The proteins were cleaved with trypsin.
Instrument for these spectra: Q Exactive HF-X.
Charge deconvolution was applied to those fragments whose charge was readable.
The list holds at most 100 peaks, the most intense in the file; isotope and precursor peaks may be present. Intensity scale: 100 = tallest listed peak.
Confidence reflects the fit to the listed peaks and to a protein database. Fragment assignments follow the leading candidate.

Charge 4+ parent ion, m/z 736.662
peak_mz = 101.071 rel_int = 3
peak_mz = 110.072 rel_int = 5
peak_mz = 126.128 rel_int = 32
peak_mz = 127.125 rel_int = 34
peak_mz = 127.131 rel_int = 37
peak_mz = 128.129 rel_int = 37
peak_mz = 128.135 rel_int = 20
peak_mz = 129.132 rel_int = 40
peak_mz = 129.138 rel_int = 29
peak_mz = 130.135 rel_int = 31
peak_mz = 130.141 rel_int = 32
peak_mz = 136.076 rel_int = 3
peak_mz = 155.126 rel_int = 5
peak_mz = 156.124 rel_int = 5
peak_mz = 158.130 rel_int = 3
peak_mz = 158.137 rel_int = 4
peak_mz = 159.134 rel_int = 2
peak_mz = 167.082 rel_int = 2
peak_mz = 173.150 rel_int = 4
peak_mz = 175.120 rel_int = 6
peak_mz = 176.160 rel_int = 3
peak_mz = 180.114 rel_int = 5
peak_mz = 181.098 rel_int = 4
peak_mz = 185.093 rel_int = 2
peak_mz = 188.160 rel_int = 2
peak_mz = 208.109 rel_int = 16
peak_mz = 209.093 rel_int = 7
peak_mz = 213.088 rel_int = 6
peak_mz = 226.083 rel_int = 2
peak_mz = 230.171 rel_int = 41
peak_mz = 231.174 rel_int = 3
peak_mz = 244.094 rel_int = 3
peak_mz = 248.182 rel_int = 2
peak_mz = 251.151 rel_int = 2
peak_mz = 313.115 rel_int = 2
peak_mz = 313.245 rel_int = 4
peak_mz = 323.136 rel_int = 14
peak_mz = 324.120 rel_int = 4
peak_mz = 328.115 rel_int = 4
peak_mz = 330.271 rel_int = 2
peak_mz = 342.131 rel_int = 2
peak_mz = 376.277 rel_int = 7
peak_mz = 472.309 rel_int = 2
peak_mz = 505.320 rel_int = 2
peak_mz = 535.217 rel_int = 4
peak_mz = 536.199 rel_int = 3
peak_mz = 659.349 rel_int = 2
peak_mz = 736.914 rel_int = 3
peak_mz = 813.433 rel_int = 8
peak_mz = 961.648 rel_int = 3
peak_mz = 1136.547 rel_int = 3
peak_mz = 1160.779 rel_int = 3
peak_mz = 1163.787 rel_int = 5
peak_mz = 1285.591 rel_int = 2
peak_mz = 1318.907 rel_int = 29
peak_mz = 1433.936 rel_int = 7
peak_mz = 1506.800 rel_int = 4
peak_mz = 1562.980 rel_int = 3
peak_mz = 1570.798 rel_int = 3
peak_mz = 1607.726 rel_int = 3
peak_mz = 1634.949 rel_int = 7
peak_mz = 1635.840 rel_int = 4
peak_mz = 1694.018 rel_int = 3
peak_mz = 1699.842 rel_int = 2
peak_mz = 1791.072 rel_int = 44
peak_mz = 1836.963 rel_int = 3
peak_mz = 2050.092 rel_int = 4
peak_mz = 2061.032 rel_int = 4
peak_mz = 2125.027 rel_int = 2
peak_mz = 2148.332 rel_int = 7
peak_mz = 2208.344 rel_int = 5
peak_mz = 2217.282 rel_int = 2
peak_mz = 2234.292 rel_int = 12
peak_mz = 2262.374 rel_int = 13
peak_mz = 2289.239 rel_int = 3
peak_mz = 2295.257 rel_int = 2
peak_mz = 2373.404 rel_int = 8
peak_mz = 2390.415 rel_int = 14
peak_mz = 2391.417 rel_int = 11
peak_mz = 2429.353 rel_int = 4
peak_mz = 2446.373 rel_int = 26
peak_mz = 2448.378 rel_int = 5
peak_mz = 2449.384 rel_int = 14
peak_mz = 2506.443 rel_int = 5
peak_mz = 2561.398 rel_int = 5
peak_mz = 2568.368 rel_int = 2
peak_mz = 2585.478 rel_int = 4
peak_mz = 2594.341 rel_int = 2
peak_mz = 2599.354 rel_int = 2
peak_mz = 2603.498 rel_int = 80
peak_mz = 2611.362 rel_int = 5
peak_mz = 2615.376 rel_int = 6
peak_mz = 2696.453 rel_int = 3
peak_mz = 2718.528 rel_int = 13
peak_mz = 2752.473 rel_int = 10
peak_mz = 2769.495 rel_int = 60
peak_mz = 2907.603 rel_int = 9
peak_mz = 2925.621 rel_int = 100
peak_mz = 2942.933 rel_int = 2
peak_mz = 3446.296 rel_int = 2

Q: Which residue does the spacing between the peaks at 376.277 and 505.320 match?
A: The gap comes to 129.043. The residue that fits is glutamate (E), residue mass 129.043.

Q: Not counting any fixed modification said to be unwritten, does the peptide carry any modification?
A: Yes. To report: a TMT 6/10/11-plex tag on K8, a TMT 6/10/11-plex tag on K13, a TMT 6/10/11-plex tag on K15 and a TMT 6/10/11-plex tag on K17.

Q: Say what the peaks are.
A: 376.277: y1; 505.320: y2; 961.648: y4; 1318.907: y5; 1433.936: y6; 1562.980: y7; 1694.018: y8; 1791.072: y9; 2148.332: y10; 2262.374: y11; 2506.443: y13; 2603.498: y14; 2718.528: y15; 2568.368: b16; 2373.404: y12-H2O; 2585.478: y14-H2O; 208.109: b2-H2O; 209.093: b2-NH3; 323.136: b3-H2O; 324.120: b3-NH3; 535.217: b5-H2O; 536.199: b5-NH3; 1136.547: b8-NH3; 1607.726: b12-H2O; 101.071: a1; 328.115: internal DPD; 342.131: internal PDE; 813.433: internal PDENK[TMT6plex]; 230.171: intact tag; 126.128: reporter; 127.125: reporter; 127.131: reporter; 128.129: reporter; 128.135: reporter; 129.132: reporter; 129.138: reporter; 130.135: reporter; 130.141: reporter; 231.174: intact tag+i

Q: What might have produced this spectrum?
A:
1) QPDPDENK[TMT6plex]PMEDK[TMT6plex]VK[TMT6plex]EK[TMT6plex]	confident

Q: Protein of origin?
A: Calpastatin (CAST, P20810), residues 582 to 598.

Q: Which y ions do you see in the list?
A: y1, y2, y4, y5, y6, y7, y8, y9, y10, y11, y13, y14 and y15.